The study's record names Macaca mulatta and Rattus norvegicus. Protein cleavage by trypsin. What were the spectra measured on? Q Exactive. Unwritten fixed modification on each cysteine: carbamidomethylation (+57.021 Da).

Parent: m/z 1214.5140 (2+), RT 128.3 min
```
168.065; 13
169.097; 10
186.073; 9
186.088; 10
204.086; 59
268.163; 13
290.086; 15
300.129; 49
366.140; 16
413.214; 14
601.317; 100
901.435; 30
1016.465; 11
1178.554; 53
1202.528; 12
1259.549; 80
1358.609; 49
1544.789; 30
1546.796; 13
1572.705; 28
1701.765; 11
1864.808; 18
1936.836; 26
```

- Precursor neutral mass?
  2427.013 Da, where the mass equals 2 times (m/z − 1.00728).

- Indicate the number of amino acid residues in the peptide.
  21 residues.

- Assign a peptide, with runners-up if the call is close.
  ANNIAY[Phospho]EDVVGGEDWNPVEEK [high, 90%]

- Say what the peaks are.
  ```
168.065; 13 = ?
169.097; 10 = ?
186.073; 9 = ?
186.088; 10 = b2
204.086; 59 = ?
268.163; 13 = ?
290.086; 15 = ?
300.129; 49 = b3
366.140; 16 = ?
413.214; 14 = b4
601.317; 100 = y5
901.435; 30 = y7
1016.465; 11 = y8
1178.554; 53 = ?
1202.528; 12 = y10
1259.549; 80 = y11
1358.609; 49 = y12
1544.789; 30 = ?
1546.796; 13 = ?
1572.705; 28 = y14
1701.765; 11 = y15
1864.808; 18 = ?
1936.836; 26 = ?
```

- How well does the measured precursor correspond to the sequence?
  The calculated m/z equals 1214.5207; accordingly, the error equals -5.5 ppm.

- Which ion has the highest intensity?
  The m/z 601.317 peak is y5, meaning the last 5 residues (PVEEK), charge 1+.

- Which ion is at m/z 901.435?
  The ion y7 gives the peak at m/z 901.435; it corresponds to the last 7 residues (WNPVEEK), charge 1+.